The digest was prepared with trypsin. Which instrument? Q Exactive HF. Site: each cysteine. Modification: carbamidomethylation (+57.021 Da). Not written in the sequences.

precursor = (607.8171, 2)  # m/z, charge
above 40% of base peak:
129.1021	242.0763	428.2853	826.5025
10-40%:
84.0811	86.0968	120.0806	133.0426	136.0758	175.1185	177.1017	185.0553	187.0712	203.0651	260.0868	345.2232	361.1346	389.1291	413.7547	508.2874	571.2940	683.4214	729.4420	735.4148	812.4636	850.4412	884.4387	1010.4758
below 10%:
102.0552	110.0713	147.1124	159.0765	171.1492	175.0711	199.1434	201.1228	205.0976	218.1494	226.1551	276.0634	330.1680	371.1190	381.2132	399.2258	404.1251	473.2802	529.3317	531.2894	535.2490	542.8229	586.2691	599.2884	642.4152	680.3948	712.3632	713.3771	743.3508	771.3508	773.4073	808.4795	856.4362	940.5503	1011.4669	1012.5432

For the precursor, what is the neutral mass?
1213.620 Da, where the mass equals 2 times (m/z − 1.00728).

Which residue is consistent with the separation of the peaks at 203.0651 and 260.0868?
The gap comes to 57.0217. The residue that fits is glycine (G), residue mass 57.0215.

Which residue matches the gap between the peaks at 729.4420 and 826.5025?
Gap of 97.0605 observed, consistent with residue mass 97.0528 for proline (P).

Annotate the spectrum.
147.1124: y1 +K
218.1494: y2 +A
428.2853: y4 +PL
529.3317: y5 +T
642.4152: y6 +L
729.4420: y7 +S
826.5025: y8 +P
413.7547: y8++
203.0651: b2 +DS
260.0868: b3 +G
389.1291: b4 +E
129.1021: y1-H2O
201.1228: y2-NH3
185.0553: b2-H2O
242.0763: b3-H2O
371.1190: b4-H2O
175.0711: a2
361.1346: a4
399.2258: internal PSLT
84.0811: immonium K-NH3
86.0968: immonium L/I
102.0552: immonium E

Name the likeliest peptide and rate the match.
DSGEPSLTPLAK
ID confidence: confident
Another precursor seems to contribute: GFCDQVYAVR, 2+, precursor 607.78. Ions: y1 175.1185, b2 205.0976, y3 345.2232, y4 508.2874, y6 735.4148, y7 850.4412, y8 1010.4758